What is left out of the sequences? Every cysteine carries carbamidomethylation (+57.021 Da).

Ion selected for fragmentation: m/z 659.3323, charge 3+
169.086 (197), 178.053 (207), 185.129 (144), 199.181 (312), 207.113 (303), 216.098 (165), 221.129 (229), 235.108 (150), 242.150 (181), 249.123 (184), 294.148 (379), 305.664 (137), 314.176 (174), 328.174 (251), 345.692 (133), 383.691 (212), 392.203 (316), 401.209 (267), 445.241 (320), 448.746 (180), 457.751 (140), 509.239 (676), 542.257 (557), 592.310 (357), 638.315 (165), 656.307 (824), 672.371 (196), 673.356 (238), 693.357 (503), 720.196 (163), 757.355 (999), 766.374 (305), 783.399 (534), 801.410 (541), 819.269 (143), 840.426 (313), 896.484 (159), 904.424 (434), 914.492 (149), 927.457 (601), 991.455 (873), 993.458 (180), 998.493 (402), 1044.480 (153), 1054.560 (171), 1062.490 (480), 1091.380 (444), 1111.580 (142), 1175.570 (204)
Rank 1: ESKTNLQLASFTFSQM[+15.9949]K, 99%
Calculated monoisotopic mass: 1974.9721 Da; Error: +1.5 ppm; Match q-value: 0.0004; Precursor neutral mass: 1974.975 Da
Assignments:
ion	m/z
y6+	757.355
y8+	991.455
y5+	656.307
y4+	509.239
y8-CH4SO+	927.457
b5-H2O+	542.257
b7+	801.410
b7-H2O+	783.399
y6-CH4SO+	693.357
y9+	1062.490
y7+	904.424
y9-CH4SO+	998.493
y2+	294.148
y5-CH4SO+	592.310
y4-CH4SO+	445.241
b7-H2O++	392.203
y7-CH4SO+	840.426
internal SF-CO	207.113
b7++	401.209
b6-H2O++	328.174
b6+	673.356
internal FT-CO	221.129
y10+	1175.570
internal FT	249.123
internal LQ	242.150
b8-H2O++	448.746
b10-H2O+	1054.560
internal TN	216.098
b8-H2O+	896.484
y9-H2O+	1044.480
internal SF	235.108
b8+	914.492
internal LA	185.129
y10-CH4SO+	1111.580
b8++	457.751

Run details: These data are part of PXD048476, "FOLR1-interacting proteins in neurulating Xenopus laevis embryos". Taxon: Xenopus laevis. Protein cleavage by trypsin. Mass spectrometer: Q Exactive.